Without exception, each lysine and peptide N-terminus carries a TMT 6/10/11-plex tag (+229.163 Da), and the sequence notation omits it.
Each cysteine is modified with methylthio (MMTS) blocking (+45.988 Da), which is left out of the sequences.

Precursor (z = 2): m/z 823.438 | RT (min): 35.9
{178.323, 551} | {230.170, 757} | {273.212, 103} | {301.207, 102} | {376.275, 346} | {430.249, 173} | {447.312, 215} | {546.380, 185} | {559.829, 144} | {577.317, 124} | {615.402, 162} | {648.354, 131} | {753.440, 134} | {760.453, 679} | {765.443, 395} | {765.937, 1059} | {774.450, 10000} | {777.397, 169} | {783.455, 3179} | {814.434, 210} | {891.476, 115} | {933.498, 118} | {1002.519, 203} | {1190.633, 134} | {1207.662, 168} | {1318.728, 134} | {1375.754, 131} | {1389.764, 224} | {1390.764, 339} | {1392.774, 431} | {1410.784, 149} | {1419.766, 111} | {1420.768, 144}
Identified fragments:
376.275,y(1)+
447.312,y(2)+
546.380,y(3)+
301.207,b(1)+
430.249,b(2)+
577.317,b(3)+
648.354,b(4)+
777.397,b(5)+
933.498,b(6)+
615.402,y(4)-H3PO4+
559.829,y(8)-H3PO4++
1002.519,b(7)-H3PO4+
273.212,a(1)+
774.450,p-H3PO4++
814.434,p-H2O++
230.170,whole tag
Proposed sequence: AEFAERS[+79.9663]VAK
P(correct): 99%
Modifications: phosphorylation on S7; Share of listed intensity explained: 62%; Cleavages seen: 9 of 9; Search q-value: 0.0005; Observed mass: 1644.861 Da

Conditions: Source species: Mus musculus. Sample conditions: strain: C57BL/6J; material: quadriceps muscle; extract: TiO2 phosphopeptide enrichment (acetyl-lysine flow-through); sex: female; mixed groups: young, aged, aged + Corylin, pooled reference. The proteins had been digested by trypsin. Instrument: Orbitrap Fusion Lumos.